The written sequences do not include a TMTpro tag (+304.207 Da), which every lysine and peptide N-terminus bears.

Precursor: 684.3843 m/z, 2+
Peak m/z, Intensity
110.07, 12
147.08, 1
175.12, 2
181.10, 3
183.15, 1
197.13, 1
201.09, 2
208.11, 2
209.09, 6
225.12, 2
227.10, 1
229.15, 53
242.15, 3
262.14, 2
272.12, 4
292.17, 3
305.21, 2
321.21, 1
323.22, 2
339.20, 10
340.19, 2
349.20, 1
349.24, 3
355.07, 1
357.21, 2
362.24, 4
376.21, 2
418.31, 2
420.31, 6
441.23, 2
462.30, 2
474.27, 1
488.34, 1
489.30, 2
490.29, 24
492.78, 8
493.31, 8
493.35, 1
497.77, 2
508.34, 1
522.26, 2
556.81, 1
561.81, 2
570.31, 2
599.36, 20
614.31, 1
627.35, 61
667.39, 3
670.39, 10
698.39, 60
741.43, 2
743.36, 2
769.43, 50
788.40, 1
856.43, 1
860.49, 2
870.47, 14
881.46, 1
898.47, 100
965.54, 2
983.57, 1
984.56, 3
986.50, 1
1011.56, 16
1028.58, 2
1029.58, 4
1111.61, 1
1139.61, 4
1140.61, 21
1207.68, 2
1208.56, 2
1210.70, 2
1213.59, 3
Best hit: GQHAAEIQPL - high, 99%
Bonds covered: 8 of 9
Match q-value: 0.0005
Cleavage: one end was not made by the enzyme
Fragment assignments:
110.07	H immonium
201.09	int. AE
229.15	y2
242.15	int. IQ
272.12	int. AAE
305.21	tag ion
339.20	y3-H2O
340.19	y3-NH3
357.21	y3
362.24	b1
376.21	b5-H2O++
462.30	a2
490.29	b2
570.31	b8++
599.36	a3
627.35	b3
670.39	a4
698.39	b4
741.43	a5
769.43	b5
870.47	a6
898.47	b6
1011.56	b7
1111.61	a8
1139.61	b8

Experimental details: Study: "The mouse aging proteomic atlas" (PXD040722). The sample was sourced from Mus musculus. Sample conditions: strain: C57BL/6J; genotype: wild type; mixed in run: ages 6, 15, 24 and 30 months. Digestion of the proteins employed trypsin. Data acquired on Orbitrap Fusion Lumos.